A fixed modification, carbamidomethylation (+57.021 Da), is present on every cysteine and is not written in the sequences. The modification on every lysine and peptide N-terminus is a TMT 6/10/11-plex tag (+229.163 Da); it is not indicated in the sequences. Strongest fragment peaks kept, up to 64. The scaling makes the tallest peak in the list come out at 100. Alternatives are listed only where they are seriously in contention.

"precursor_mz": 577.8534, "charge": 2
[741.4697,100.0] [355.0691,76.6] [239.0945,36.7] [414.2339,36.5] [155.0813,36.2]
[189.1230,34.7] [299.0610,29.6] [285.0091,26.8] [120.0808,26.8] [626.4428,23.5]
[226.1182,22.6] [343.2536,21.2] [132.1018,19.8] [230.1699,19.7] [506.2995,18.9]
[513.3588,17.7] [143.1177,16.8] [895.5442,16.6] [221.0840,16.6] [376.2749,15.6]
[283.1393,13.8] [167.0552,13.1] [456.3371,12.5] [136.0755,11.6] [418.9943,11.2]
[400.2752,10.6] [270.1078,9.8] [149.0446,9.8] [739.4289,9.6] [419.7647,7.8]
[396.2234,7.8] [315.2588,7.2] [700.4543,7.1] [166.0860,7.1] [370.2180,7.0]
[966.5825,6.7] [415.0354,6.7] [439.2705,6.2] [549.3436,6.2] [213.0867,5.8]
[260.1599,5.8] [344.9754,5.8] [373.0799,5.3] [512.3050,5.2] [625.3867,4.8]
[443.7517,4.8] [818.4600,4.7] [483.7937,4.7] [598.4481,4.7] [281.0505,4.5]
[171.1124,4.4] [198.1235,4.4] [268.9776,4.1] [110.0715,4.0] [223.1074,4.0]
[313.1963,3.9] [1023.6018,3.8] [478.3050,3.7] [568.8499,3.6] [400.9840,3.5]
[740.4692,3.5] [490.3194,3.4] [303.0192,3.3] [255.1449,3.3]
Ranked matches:
#1 IIGIDPGAGI (more likely than not)
#2 IIGIDPGAGL (less likely)
Measured neutral mass: 1153.692 Da
Annotation for the first candidate:
- y1, 132.10
- y2, 189.12
- y3, 260.16
- y5, 414.23
- b1, 343.25
- b2, 456.34
- b3, 513.36
- b4, 626.44
- b5, 741.47
- b7, 895.54
- b8, 966.58
- b9, 1023.60
- y2-H2O, 171.11
- a1, 315.26
- a4, 598.45
- p-H2O 2+, 568.85
- int. PGA, 226.12
- int. DPG, 270.11
- int. PGAG, 283.14
- tag ion, 230.17

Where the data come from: The sample was taken from Oceanidesulfovibrio marinus. Conditions of this sample: run type: fraction series; strain: CS1; material: cells. Proteins were cut into peptides with trypsin. Peptides were fragmented with HCD and the spectra were recorded on Q Exactive Plus.